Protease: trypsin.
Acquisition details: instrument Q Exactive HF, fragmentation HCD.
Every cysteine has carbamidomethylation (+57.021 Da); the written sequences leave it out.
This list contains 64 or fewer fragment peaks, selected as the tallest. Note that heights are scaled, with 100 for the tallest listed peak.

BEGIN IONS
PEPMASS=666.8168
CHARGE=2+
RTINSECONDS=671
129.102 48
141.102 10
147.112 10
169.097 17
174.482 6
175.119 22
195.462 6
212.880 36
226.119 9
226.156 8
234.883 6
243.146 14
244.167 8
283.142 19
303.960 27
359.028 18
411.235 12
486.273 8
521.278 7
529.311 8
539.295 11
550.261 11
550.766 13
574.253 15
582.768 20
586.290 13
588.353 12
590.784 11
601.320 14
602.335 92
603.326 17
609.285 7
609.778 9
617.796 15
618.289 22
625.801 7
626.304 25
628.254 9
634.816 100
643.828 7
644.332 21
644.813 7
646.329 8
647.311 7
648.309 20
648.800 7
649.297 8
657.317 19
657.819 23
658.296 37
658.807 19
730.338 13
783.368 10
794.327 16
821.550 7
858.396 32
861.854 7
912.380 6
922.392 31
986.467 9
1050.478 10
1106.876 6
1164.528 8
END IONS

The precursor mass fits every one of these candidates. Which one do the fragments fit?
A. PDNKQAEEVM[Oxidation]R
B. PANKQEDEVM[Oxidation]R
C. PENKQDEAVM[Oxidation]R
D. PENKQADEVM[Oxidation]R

B fits best. Matched b and y ions by option: 4 for A, 13 for B, 2 for C and 4 for D.

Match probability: 99%
Ions assigned: y1 (175.119), y4 (550.261), y6 (794.327), y7 (922.392), y8 (1050.478), y9 (1164.528), y9²⁺ (582.768), y10²⁺ (618.289), b2 (169.097), b3 (283.142), b4 (411.235), b5 (539.295), b7 (783.368), y6-CH4SO (730.338), y7-CH4SO (858.396), y9-CH4SO²⁺ (550.766), y9-NH3²⁺ (574.253), y10-CH4SO²⁺ (586.290), y10-H2O²⁺ (609.285), y10-NH3²⁺ (609.778), b5-H2O (521.278), a2 (141.102), precursor-CH4SO²⁺ (634.816), precursor-H2O²⁺ (657.819), precursor-NH3²⁺ (658.296)